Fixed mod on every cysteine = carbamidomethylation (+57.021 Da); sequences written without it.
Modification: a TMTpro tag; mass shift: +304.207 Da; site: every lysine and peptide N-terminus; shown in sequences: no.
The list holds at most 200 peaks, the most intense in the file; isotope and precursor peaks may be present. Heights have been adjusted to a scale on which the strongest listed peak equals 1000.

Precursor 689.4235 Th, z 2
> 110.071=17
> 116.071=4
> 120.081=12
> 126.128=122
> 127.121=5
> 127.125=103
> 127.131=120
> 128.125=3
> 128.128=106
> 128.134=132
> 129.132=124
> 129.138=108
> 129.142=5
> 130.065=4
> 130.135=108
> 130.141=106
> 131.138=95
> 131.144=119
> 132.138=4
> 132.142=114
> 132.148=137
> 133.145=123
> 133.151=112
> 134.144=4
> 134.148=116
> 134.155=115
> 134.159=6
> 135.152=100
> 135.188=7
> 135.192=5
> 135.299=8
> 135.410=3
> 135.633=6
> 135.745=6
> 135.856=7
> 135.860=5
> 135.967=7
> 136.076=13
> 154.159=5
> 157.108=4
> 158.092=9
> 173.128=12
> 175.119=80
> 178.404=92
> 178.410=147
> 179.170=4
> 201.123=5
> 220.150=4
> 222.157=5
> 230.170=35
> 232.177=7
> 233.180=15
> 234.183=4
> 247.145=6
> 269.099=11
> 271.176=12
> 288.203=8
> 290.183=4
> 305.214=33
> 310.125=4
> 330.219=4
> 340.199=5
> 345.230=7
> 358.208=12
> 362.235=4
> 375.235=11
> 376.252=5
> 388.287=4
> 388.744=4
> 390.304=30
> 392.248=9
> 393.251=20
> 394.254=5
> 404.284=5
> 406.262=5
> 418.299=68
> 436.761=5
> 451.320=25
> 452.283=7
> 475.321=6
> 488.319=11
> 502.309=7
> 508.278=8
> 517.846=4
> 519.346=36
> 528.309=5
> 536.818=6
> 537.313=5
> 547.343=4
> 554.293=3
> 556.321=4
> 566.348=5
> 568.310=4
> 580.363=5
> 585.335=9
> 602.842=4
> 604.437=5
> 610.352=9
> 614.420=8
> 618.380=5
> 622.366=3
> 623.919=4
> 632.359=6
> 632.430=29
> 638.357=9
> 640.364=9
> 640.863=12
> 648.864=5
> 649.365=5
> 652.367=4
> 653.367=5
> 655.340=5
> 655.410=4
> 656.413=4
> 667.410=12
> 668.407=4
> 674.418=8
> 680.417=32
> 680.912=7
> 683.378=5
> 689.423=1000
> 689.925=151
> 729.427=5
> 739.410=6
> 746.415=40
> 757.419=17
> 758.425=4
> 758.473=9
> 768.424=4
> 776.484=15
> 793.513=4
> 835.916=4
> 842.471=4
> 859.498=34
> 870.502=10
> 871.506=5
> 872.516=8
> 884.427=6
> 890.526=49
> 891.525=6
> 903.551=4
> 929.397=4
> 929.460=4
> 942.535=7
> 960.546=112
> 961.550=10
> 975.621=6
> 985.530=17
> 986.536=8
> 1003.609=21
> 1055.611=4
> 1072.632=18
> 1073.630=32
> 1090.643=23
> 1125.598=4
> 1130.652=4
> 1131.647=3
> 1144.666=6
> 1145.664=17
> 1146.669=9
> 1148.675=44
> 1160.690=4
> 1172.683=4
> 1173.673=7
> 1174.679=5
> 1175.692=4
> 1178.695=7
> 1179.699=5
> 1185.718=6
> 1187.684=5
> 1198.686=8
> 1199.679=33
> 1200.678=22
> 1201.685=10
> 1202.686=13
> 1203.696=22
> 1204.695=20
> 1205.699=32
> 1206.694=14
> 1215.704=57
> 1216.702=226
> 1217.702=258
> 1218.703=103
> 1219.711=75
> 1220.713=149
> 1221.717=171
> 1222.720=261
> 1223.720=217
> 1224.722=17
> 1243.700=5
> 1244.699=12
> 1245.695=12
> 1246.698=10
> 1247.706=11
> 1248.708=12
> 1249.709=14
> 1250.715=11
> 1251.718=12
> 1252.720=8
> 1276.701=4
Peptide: LTIGSNLSIR [firm]
Mods: only the fixed ones | Theoretical neutral mass: 1376.8312 Da | Share of listed intensity explained: 58% | Backbone bonds with an ion: 8 of 9 | Organism: Homo sapiens | Stretches of unproven order: G4-S5
Fragment matches: reporter = 126.128, reporter = 127.121, reporter = 127.125, reporter = 127.131, reporter = 128.125, reporter = 128.128, reporter = 128.134, reporter = 129.132, reporter = 129.138, reporter = 129.142, reporter = 130.135, reporter = 130.141, reporter = 131.138, reporter = 131.144, reporter = 132.138, reporter = 132.142, reporter = 132.148, reporter = 133.145, reporter = 133.151, reporter = 134.144, reporter = 134.148, reporter = 134.155, reporter = 134.159, reporter = 135.152, y1-H2O = 157.108, y1-NH3 = 158.092, y1 = 175.119, y2-NH3 = 271.176, y2 = 288.203, cleaved tag = 305.214, y3-NH3 = 358.208, y3 = 375.235, a1 = 390.304, b1 = 418.299, y4 = 488.319, b2 = 519.346, y5-NH3 = 585.335, a3 = 604.437, b3-H2O = 614.420, b3 = 632.430, p-H2O 2+ = 680.417, p 2+ = 689.423, p 2+ isotope = 689.925, y7 = 746.415, b5-H2O = 758.473, b5 = 776.484, y8-NH3 = 842.471, y8 = 859.498, b6-H2O = 872.516, b6 = 890.526, b6 isotope = 891.525, y9-H2O = 942.535, y9 = 960.546, y9 isotope = 961.550, a7 = 975.621, b7 = 1003.609, b8-H2O = 1072.632, b8 = 1090.643, b9-H2O = 1185.718

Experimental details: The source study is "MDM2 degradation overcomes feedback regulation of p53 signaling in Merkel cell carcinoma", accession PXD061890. Sample species: Homo sapiens. The sample was digested using trypsin. Fragmentation: HCD; instrument: Orbitrap Fusion Lumos.